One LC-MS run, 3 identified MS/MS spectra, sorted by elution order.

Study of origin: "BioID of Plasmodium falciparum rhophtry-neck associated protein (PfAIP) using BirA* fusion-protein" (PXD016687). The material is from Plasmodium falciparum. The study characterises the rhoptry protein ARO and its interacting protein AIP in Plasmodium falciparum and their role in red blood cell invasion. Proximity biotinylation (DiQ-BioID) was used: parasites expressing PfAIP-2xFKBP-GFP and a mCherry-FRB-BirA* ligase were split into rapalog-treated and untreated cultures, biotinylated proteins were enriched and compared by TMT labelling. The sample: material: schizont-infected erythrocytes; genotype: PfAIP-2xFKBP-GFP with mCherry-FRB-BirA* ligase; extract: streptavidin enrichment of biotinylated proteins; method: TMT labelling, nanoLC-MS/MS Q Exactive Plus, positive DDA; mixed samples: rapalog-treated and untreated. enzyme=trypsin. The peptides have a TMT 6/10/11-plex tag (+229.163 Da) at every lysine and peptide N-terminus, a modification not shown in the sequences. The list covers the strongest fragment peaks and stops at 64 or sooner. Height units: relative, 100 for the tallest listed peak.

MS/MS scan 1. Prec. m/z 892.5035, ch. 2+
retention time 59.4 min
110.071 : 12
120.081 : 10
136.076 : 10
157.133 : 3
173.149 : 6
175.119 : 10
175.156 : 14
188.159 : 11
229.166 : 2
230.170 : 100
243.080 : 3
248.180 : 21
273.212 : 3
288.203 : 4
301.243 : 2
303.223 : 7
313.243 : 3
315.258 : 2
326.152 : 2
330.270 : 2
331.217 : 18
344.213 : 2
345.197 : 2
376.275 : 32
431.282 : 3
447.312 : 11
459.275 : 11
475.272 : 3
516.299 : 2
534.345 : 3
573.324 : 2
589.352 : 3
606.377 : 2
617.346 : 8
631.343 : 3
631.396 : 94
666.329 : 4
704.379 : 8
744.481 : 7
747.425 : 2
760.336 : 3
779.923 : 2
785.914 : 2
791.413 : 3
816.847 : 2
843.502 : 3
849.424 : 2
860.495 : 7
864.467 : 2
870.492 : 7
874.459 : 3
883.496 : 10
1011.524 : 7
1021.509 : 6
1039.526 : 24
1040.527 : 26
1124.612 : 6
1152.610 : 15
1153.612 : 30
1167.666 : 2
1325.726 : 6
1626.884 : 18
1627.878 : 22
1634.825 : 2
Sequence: TQGTSSTFIPSAK via the M+1 peak
Estimated confidence: confident, 99%
Bonds covered: 11 of 12
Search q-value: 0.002
Explained peaks:
| m/z | ion |
|---|---|
| 120.08 | F immonium |
| 230.17 | cleaved tag |
| 303.22 | a1 |
| 331.22 | b1 |
| 376.28 | y1 |
| 431.28 | a2 |
| 447.31 | y2 |
| 459.28 | b2 |
| 516.30 | b3 |
| 534.35 | y3 |
| 589.35 | a4 |
| 617.35 | b4 |
| 631.40 | y4 |
| 704.38 | b5 |
| 744.48 | y5 |
| 791.41 | b6 |
| 883.50 | prec-NH3++ |
| 1011.52 | a8 |
| 1021.51 | b8-H2O |
| 1039.53 | b8 |
| 1040.53 | b8 M+1 |
| 1124.61 | a9 |
| 1152.61 | b9 |
| 1153.61 | b9 M+1 |

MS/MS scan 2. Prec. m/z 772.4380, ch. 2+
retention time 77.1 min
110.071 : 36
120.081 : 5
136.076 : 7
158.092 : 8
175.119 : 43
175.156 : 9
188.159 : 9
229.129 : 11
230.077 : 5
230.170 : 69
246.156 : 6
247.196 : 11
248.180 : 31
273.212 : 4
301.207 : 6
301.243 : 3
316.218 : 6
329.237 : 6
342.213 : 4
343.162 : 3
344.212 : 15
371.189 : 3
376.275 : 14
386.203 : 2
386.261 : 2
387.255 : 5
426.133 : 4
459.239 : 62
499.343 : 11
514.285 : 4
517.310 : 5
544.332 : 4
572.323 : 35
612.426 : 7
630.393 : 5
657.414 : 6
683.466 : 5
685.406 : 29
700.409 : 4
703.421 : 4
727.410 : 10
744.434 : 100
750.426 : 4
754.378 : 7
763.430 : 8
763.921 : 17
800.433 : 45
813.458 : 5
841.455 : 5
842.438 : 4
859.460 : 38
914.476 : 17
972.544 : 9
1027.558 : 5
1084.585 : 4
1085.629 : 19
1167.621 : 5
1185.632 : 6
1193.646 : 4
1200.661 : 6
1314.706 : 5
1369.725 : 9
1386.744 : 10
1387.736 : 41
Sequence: NDLIN[+0.9840]NLGTIAR
Estimated confidence: confident, 99%
Bonds covered: 11 of 11
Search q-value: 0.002
Explained peaks:
| m/z | ion |
|---|---|
| 158.09 | y1-NH3 |
| 175.12 | y1 |
| 229.13 | y2-NH3 |
| 230.08 | internal N[+0.9840]N |
| 230.17 | cleaved tag |
| 246.16 | y2 |
| 316.22 | a1 |
| 342.21 | y3-NH3 |
| 343.16 | internal IN[+0.9840]N |
| 344.21 | b1 |
| 386.20 | internal NLGT |
| 459.24 | b2 |
| 517.31 | y5 |
| 544.33 | a3 |
| 572.32 | b3 |
| 630.39 | y6 |
| 657.41 | a4 |
| 685.41 | b4 |
| 727.41 | y7-NH3 |
| 744.43 | y7 |
| 763.43 | prec-H2O++ |
| 763.92 | prec-NH3++ |
| 800.43 | b5 |
| 841.46 | y8-H2O |
| 842.44 | y8-NH3 |
| 859.46 | y8 |
| 914.48 | b6 |
| 972.54 | y9 |
| 1027.56 | b7 |
| 1084.59 | b8 |
| 1085.63 | y10 |
| 1167.62 | b9-H2O |
| 1185.63 | b9 |
| 1200.66 | y11 |

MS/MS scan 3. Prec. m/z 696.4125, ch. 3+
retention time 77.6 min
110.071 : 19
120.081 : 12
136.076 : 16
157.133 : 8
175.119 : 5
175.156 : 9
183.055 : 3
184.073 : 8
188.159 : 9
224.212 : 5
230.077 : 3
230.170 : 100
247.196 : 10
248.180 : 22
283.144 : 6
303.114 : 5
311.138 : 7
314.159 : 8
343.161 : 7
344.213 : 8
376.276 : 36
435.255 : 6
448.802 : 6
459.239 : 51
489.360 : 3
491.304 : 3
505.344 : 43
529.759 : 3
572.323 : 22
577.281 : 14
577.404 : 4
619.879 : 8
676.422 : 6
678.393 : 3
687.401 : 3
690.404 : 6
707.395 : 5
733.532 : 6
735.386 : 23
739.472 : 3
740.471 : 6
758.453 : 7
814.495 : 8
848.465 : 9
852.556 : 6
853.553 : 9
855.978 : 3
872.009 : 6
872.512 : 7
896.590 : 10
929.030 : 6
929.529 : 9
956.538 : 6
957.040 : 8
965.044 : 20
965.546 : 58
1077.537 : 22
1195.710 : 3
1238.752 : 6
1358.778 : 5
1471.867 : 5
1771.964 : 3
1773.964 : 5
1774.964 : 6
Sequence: NDIYINDIYKK via the M+1 peak
Estimated confidence: confident, 99%
Bonds covered: 9 of 10
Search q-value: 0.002
Explained peaks:
| m/z | ion |
|---|---|
| 136.08 | Y immonium |
| 230.17 | cleaved tag |
| 343.16 | internal IND |
| 344.21 | b1 |
| 376.28 | y1 |
| 448.80 | y3++ |
| 459.24 | b2 |
| 505.34 | y4++ |
| 572.32 | b3 |
| 619.88 | y6++ |
| 676.42 | y7++ |
| 690.40 | prec-NH3+++ |
| 707.40 | a4 |
| 733.53 | y2 |
| 735.39 | b4 |
| 814.50 | y9++ |
| 848.47 | b5 |
| 855.98 | b10++ |
| 872.01 | y10++ |
| 872.51 | y10++ M+1 |
| 896.59 | y3 |
| 1077.54 | b7 |
| 1238.75 | y6 |